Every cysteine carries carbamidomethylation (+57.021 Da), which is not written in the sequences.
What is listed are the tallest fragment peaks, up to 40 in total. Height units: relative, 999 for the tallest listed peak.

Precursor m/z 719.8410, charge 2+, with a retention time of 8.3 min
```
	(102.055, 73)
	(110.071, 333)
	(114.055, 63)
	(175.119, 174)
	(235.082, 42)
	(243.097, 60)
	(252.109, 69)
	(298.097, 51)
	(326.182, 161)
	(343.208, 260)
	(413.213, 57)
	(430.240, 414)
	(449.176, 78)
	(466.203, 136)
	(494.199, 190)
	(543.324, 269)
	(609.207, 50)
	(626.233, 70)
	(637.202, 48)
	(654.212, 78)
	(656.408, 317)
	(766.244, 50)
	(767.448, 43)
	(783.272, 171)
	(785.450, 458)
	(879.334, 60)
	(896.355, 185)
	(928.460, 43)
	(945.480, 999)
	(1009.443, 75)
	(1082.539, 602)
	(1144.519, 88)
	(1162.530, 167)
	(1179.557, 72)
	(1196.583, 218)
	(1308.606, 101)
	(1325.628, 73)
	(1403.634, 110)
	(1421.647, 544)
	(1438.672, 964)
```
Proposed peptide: [+42.0106]-AENHCELLSPAR - firm, 99%
Mods: acetylation on the N-terminus
Formula: C59H95N19O21S
Matched intensity: 84%
Bond coverage: 10 of 11
Order taken from the database: P10-A11
Peaks accounted for:
```
	(102.055, 73) "imm E"
	(110.071, 333) "imm H"
	(114.055, 63) "b1"
	(175.119, 174) "y1"
	(235.082, 42) "?"
	(243.097, 60) "b2"
	(252.109, 69) "int NH"
	(298.097, 51) "int HC"
	(326.182, 161) "y3-NH3"
	(343.208, 260) "y3"
	(413.213, 57) "y4-NH3"
	(430.240, 414) "y4"
	(449.176, 78) "?"
	(466.203, 136) "a4"
	(494.199, 190) "b4"
	(543.324, 269) "y5"
	(609.207, 50) "?"
	(626.233, 70) "?"
	(637.202, 48) "b5-NH3"
	(654.212, 78) "?"
	(656.408, 317) "y6"
	(766.244, 50) "b6-NH3"
	(767.448, 43) "?"
	(783.272, 171) "b6"
	(785.450, 458) "y7"
	(879.334, 60) "b7-NH3"
	(896.355, 185) "b7"
	(928.460, 43) "y8-NH3"
	(945.480, 999) "y8"
	(1009.443, 75) "b8"
	(1082.539, 602) "y9"
	(1144.519, 88) "?"
	(1162.530, 167) "?"
	(1179.557, 72) "y10-NH3"
	(1196.583, 218) "y10"
	(1308.606, 101) "y11-NH3"
	(1325.628, 73) "y11"
	(1403.634, 110) "?"
	(1421.647, 544) "?"
	(1438.672, 964) "prec"
```

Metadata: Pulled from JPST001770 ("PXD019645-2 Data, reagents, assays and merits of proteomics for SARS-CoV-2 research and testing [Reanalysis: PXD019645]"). Proteolytic enzyme: trypsin. Note that the instrument was Orbitrap Fusion Lumos.